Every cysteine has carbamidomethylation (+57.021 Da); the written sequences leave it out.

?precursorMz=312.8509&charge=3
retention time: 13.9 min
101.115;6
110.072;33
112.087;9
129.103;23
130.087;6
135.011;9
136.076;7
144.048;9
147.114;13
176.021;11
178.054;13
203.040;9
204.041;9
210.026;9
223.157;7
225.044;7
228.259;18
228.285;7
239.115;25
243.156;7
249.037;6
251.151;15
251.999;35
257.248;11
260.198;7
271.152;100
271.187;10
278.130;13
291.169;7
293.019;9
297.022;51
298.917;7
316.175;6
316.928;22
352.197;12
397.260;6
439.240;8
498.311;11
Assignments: {"imm H": 110.072, "imm R-NH3": 112.087, "y1-H2O": 129.103, "y1-NH3": 130.087, "y1": 147.114, "a2": 243.156, "y2": 260.198, "b2": 271.152, "internal THL": 352.197, "y3": 397.260, "b4": 439.240, "y4": 498.311}
Candidate: RNPATHLK (almost certain)
Molecular formula: C40H69N15O11
Cleavages seen: 5 of 7
Residues the ladder does not order: R1-N2, P3-A4

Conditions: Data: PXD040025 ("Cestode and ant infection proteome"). The specimen is from Temnothorax nylanderi. The digestion used trypsin. Recorded with HCD fragmentation (instrument: Q Exactive HF).